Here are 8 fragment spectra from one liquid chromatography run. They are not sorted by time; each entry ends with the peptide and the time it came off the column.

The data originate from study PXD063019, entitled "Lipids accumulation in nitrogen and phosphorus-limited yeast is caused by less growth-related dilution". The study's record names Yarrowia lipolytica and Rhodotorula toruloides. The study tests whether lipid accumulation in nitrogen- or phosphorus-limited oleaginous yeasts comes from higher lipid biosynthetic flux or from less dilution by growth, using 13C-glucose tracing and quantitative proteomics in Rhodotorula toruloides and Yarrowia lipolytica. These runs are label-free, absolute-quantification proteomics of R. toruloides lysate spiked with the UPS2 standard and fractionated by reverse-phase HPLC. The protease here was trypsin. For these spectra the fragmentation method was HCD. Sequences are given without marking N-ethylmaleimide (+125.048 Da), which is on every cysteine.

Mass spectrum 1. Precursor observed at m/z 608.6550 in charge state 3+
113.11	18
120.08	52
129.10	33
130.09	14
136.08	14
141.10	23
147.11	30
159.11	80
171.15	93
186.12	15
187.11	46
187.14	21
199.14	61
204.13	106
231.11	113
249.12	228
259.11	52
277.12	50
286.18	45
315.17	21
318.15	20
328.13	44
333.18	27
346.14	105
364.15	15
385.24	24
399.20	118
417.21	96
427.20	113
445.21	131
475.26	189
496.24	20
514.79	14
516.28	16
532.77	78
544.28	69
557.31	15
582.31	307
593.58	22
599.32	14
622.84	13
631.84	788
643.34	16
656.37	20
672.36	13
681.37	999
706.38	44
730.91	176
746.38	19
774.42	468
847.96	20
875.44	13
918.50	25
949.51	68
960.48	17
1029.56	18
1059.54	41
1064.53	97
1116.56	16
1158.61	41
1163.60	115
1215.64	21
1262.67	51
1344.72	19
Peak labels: 147.11 y1, 204.13 y2, 333.18 y3, 496.24 y4, 706.38 y6, 949.51 y8, 475.26 y8(2+), 1064.53 y9, 532.77 y9(2+), 1163.60 y10, 582.31 y10(2+), 1262.67 y11, 631.84 y11(2+), 681.37 y12(2+), 730.91 y13(2+), 774.42 y14(2+), 847.96 y15(2+), 277.12 b2, 364.15 b3, 875.44 b8, 1215.64 b11, 129.10 y1-18, 130.09 y1-17, 186.12 y2-18, 187.11 y2-17, 315.17 y3-18, 622.84 y11-18(2+), 1344.72 y12-17, 672.36 y12-18(2+), 259.11 b2-18, 346.14 b3-18, 445.21 b4-18, 544.28 b5-18, 643.34 b6-18, 249.12 a2, 171.15 internal-VV-28, 199.14 internal-VV, 286.18 internal-SVV, 385.24 internal-SVVV, 120.08 imm. F, 136.08 imm. Y
Putative peptide: EFSVVVVDSRPLYEGK - confident, 99%
Retention time: 63.5 min

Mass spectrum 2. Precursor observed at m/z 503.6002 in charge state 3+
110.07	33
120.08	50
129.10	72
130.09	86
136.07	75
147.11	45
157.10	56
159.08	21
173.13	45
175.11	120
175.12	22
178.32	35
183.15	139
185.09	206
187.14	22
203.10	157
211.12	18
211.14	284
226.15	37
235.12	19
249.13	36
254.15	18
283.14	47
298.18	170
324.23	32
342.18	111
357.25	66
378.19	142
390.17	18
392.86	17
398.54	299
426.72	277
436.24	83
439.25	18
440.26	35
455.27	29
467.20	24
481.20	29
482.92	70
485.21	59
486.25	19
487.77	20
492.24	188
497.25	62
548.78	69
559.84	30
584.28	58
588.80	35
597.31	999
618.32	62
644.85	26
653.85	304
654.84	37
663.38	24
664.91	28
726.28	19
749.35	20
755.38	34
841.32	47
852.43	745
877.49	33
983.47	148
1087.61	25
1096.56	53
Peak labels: 175.12 y1, 618.32 y5, 755.38 y6, 378.19 y6(2+), 852.43 y7, 426.72 y7(2+), 983.47 y8, 492.24 y8(2+), 1096.56 y9, 548.78 y9(2+), 597.31 y10(2+), 398.54 y10(3+), 653.85 y11(2+), 436.24 y11(3+), 203.10 b2, 588.80 y10-17(2+), 644.85 y11-18(2+), 185.09 b2-18, 298.18 b3-18, 175.11 a2, 183.15 internal-LP-28, 211.14 internal-LP, 235.12 internal-PH, 324.23 internal-LPL, 342.18 internal-PLM, 455.27 internal-LPLM, 110.07 imm. H
Putative peptide: TTLPLMPHNETVR - confident, 99%
Retention time: 49.2 min

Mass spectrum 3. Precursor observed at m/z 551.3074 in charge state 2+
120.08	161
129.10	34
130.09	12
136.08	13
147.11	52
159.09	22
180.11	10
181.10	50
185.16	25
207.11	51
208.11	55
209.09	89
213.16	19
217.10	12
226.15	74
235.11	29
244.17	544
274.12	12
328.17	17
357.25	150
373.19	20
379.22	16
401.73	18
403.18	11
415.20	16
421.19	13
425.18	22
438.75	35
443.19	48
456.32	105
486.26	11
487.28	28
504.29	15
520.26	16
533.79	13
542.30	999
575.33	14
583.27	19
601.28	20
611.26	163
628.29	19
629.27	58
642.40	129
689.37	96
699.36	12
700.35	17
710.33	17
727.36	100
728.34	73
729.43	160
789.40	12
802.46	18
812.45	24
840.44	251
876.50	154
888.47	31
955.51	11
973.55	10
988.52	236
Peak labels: 147.11 y1, 244.17 y2, 357.25 y3, 456.32 y4, 642.40 y5, 729.43 y6, 876.50 y7, 438.75 y7(2+), 973.55 y8, 487.28 y8(2+), 373.19 b3, 955.51 b8, 129.10 y1-18, 130.09 y1-17, 226.15 y2-18, 208.11 b2-18, 209.09 b2-17, 443.19 b4-17, 628.29 b5-18, 629.27 b5-17, 727.36 b6-18, 728.34 b6-17, 840.44 b7-18, 542.30 precursor-18(2+), 185.16 internal-VL-28, 207.11 internal-FS-28, 213.16 internal-VL, 217.10 internal-FS-18, 235.11 internal-FS, 274.12 internal-SW, 403.18 internal-FSW-18, 421.19 internal-FSW, 520.26 internal-FSWV, 120.08 imm. F, 159.09 imm. W
Putative peptide: QPFSWVLPK - confident, 99%
Retention time: 72.9 min

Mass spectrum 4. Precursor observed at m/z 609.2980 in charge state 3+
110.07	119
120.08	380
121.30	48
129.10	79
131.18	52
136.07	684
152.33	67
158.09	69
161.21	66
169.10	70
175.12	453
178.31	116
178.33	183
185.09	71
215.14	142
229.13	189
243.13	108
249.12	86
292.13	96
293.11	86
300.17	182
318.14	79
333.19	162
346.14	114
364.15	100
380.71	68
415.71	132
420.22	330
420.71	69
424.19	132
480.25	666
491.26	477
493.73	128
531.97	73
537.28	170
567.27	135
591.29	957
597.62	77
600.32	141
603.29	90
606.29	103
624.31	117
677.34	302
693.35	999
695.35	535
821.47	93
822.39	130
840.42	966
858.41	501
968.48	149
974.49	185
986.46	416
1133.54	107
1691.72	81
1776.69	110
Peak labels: 175.12 y1, 333.19 y3, 420.22 y4, 491.26 y5, 693.35 y7, 840.42 y8, 420.71 y8(2+), 968.48 y9, 424.19 b4, 537.28 b5, 624.31 b6, 695.35 b7, 858.41 b8, 986.46 b9, 493.73 b9(2+), 1133.54 b10, 567.27 b10(2+), 158.09 y1-17, 606.29 b6-18, 677.34 b7-18, 249.12 internal-FT, 292.13 internal-YQ, 110.07 imm. H, 120.08 imm. F, 136.07 imm. Y
Putative peptide: ATHNISAYQFTTASGTR - confident, 99%
Retention time: 39.0 min

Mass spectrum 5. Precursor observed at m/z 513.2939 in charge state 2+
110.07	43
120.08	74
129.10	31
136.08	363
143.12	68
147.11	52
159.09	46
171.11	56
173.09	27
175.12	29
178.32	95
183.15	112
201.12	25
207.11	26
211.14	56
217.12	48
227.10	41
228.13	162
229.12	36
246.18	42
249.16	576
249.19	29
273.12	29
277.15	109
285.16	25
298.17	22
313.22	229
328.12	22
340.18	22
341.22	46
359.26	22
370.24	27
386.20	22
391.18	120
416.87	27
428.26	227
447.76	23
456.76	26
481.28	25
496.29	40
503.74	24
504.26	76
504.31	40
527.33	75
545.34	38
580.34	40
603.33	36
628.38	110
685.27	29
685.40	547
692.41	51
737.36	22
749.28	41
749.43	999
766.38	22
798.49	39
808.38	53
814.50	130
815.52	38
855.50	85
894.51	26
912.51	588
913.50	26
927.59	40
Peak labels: 147.11 y1, 246.18 y2, 359.26 y3, 545.34 y4, 692.41 y5, 749.43 y6, 912.51 y7, 456.76 y7(2+), 277.15 b2, 129.10 y1-18, 249.16 a2, 391.18 internal-GFW, 504.26 internal-GFWI, 120.08 imm. F, 136.08 imm. Y, 159.09 imm. W
Putative peptide: LYGFWIVK - confident, 99%
Retention time: 79.1 min

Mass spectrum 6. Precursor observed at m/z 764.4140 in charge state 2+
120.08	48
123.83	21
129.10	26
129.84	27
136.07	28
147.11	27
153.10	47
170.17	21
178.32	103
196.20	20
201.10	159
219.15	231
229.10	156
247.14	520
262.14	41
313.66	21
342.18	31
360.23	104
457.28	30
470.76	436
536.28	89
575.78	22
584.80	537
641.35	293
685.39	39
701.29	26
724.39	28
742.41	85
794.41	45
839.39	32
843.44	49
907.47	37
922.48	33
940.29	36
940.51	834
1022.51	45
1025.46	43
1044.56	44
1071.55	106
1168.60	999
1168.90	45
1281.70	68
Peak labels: 147.11 y1, 262.14 y2, 742.41 y8, 470.76 y10(2+), 1071.55 y11, 536.28 y11(2+), 1168.60 y12, 584.80 y12(2+), 1281.70 y13, 641.35 y13(2+), 247.14 b2, 360.23 b3, 457.28 b4, 843.44 b8, 940.51 b9, 129.10 y1-18, 724.39 y8-18, 922.48 b9-18, 219.15 a2, 201.10 internal-PM-28, 229.10 internal-PM, 120.08 imm. F
Putative peptide: VFLPMPTGPGGIVDK - confident, 99%
Retention time: 76.8 min

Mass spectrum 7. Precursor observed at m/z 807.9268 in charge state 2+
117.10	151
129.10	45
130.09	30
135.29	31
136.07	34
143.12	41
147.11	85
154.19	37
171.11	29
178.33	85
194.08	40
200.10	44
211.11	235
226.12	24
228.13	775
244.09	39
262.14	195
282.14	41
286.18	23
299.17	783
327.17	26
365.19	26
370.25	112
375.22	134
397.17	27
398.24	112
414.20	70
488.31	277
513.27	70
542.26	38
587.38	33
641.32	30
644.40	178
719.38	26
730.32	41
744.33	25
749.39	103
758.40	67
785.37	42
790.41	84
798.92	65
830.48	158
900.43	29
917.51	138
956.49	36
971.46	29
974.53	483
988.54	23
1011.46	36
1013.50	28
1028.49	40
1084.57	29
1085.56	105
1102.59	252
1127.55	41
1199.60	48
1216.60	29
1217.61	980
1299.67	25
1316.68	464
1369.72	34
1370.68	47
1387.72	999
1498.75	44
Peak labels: 147.11 y1, 262.14 y2, 375.22 y3, 488.31 y4, 587.38 y5, 644.40 y6, 830.48 y7, 917.51 y8, 974.53 y9, 1102.59 y10, 1217.61 y11, 1316.68 y12, 1387.72 y13, 758.40 y14(2+), 228.13 b2, 299.17 b3, 398.24 b4, 513.27 b5, 641.32 b6, 785.37 b8, 971.46 b9, 1028.49 b10, 1127.55 b11, 129.10 y1-18, 130.09 y1-17, 1084.57 y10-18, 1085.56 y10-17, 1199.60 y11-18, 1299.67 y12-17, 1369.72 y13-18, 1370.68 y13-17, 1498.75 y14-17, 749.39 y14-18(2+), 211.11 b2-17, 282.14 b3-17, 1011.46 b10-17, 370.25 a4, 798.92 precursor-18(2+), 143.12 internal-AV-28, 171.11 internal-AV, 200.10 internal-QA, 244.09 internal-DQ, 414.20 internal-QAVD
Putative peptide: VQAVDQGSWGVLLDK - confident, 99%
Retention time: 69.5 min

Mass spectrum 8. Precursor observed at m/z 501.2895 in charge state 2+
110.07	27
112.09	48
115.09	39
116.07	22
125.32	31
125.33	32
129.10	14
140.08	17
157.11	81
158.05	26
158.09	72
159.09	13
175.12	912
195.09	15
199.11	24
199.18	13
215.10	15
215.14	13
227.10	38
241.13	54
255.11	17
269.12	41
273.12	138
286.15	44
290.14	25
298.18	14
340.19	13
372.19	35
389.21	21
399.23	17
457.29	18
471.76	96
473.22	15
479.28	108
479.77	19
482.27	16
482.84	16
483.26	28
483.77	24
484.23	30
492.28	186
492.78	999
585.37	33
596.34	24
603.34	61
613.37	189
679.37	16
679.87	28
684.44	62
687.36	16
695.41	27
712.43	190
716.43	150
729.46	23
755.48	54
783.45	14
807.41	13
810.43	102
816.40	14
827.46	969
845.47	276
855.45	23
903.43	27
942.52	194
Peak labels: 175.12 y1, 290.14 y2, 389.21 y3, 603.34 y5, 716.43 y6, 845.47 y7, 286.15 b2, 399.23 b3, 613.37 b5, 712.43 b6, 827.46 b7, 157.11 y1-18, 158.09 y1-17, 273.12 y2-17, 372.19 y3-17, 269.12 b2-17, 482.27 b4-18, 483.26 b4-17, 596.34 b5-17, 298.18 b5-18(2+), 695.41 b6-17, 810.43 b7-17, 585.37 a5, 684.44 a6, 492.28 precursor-18(2+), 492.78 precursor-17(2+), 215.10 internal-VD, 215.14 internal-LT, 112.09 imm. R-17
Putative peptide: RELTLVDR - confident, 99%
Retention time: 31.7 min